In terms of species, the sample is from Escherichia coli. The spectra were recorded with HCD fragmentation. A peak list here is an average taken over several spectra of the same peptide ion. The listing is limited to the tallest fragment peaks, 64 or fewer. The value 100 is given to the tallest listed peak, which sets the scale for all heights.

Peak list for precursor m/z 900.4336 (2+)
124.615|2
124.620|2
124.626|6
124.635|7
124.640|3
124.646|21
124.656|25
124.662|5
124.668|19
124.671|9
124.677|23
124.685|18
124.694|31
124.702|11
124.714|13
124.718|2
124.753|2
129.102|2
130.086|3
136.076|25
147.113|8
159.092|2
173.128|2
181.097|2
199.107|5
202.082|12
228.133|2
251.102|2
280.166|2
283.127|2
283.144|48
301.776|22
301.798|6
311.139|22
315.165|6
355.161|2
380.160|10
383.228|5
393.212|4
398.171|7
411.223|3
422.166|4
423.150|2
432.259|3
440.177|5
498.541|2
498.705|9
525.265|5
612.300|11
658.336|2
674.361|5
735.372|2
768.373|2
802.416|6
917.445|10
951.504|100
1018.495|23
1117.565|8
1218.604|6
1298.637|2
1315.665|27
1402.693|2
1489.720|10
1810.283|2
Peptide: FYSSPTVTDQNQWVK
Confidence: 99%
Modified residues: none | Chemical formula: C82H118N20O26 | Theoretical neutral mass: 1798.8526 Da | Explained intensity: 35% | Cleavages seen: 11 of 14 | Protein: Autoinducer 2-binding protein LsrB (lsrB, P76142) | Residues: 158-172
Interpreted peaks: y1-H2O (129.10), y1-NH3 (130.09), Y immonium (136.08), y1 (147.11), W immonium (159.09), a2 (283.14), b2 (311.14), b3-H2O (380.16), b3 (398.17), y3 (432.26), y11++ (658.34), y5 (674.36), y6 (802.42), y7 (917.45), y8 (1018.50), y9 (1117.57), y10 (1218.60), y11-NH3 (1298.64), y11 (1315.67), y12 (1402.69), y13 (1489.72)